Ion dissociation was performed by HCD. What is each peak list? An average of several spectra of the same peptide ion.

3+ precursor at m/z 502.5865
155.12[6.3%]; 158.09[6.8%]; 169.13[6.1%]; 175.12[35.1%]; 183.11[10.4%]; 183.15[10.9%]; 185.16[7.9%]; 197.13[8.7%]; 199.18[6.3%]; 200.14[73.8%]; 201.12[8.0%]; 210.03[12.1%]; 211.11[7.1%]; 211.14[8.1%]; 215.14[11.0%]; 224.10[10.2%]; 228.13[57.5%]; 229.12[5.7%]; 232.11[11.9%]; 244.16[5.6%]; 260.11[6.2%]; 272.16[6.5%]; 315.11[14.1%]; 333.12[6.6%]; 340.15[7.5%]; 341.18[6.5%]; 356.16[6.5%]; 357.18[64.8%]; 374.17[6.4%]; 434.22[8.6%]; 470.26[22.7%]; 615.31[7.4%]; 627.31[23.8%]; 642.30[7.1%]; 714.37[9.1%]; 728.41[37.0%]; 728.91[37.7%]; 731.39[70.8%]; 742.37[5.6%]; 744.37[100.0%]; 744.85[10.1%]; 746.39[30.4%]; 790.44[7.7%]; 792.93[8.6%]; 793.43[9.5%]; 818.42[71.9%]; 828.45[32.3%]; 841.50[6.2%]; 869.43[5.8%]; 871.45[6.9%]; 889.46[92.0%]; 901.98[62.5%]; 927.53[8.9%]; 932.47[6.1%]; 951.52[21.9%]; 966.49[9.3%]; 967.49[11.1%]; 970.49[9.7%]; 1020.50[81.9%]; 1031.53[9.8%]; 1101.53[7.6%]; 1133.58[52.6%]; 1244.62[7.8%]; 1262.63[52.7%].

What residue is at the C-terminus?
R = arginine.

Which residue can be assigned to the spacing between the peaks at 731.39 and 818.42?
Delta = 87.03; match: serine (S) (residue mass 87.03).

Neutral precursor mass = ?
Computed: 1504.738 Da. Method: (m/z − 1.00728) × 3.

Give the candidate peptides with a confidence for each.
NIELM(ox)ASPSIMQR, almost certain

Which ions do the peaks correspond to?
- y8, 889.46
- a2, 200.14
- y7, 818.42
- y6, 731.39
- b3, 357.18
- b2, 228.13
- y1, 175.12
- b4, 470.26
- y6-NH3, 714.37
- y3, 434.22
- b3-NH3, 340.15
- b2-NH3, 211.11
- y8-H2O, 871.45
- y1-NH3, 158.09

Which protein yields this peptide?
Glutathione-binding protein GsiB (gsiB, P75797), residues 257 to 269.

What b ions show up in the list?
b2, b3 and b4.

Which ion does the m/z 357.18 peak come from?
The ion b3 accounts for m/z 357.18: the first 3 residues (NIE), charge 1+.

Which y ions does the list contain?
y1, y3, y6, y7 and y8.